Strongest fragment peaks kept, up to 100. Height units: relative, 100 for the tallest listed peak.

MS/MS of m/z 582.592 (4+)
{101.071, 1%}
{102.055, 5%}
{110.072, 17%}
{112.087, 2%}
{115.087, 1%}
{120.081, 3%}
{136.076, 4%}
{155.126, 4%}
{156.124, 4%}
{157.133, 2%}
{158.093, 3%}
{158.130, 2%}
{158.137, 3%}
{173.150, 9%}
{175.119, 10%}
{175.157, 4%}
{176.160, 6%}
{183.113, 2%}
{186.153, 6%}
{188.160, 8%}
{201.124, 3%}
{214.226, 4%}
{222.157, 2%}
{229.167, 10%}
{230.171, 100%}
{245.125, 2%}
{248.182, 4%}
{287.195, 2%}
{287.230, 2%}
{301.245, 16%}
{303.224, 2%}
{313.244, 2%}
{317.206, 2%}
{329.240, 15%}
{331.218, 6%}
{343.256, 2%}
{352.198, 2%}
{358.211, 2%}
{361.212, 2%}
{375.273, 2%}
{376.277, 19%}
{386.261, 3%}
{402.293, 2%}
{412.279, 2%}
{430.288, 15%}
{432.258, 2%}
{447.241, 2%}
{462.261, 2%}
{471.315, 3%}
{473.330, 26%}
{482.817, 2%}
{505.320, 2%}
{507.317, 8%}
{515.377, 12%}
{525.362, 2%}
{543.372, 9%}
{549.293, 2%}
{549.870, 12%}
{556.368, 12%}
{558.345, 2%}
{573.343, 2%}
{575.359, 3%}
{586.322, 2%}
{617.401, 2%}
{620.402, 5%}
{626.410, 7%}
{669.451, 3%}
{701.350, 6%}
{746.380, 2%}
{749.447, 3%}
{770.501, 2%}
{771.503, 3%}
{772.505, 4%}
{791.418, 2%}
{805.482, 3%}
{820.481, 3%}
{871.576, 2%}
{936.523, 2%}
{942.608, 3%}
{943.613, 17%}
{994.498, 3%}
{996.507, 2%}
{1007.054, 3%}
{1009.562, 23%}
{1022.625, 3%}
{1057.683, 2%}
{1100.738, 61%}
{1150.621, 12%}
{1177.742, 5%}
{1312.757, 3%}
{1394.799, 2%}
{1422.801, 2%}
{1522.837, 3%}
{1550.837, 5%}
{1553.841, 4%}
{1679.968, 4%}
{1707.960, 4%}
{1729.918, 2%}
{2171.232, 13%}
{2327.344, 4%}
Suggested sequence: [TMT6plex]-TMK[TMT6plex]SEDK[TMT6plex]AEIMK[TMT6plex]
Estimated confidence: probable
Theoretical neutral mass: 2326.3412 Da
Share of listed intensity explained: 28%
Backbone bonds with an ion: 8 of 11
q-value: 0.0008
Taxon: Homo sapiens
Precursor neutral mass: 2326.339 Da
Peaks accounted for:
- 230.17: intact tag
- 376.28: y1
- 1150.62: b6
- 507.32: y2
- 331.22: b1
- 102.06: immonium E
- 620.40: y3
- 1177.74: y6
- 1707.96: b9
- 2327.34: parent
- 1679.97: a9
- 820.48: y5
- 749.45: y4
- 303.22: a1
- 462.26: b2

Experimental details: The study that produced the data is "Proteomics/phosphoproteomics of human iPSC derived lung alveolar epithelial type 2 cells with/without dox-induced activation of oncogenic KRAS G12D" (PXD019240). Species of origin: Homo sapiens. Recorded for this sample: strain: iPSC line with NKX2-1 GFP and SFTPC tdTomato reporters; material: iPSC-derived alveolar epithelial type 2 cells; genotype: doxycycline-inducible KRAS G12D in AAVS1; extract: whole proteome; tmt mix: doxycycline vs vehicle. The digesting enzyme was trypsin. The mass spectrometer was Q Exactive HF-X. Processing: isotope clusters collapsed and converted to charge 1; other peaks left as measured.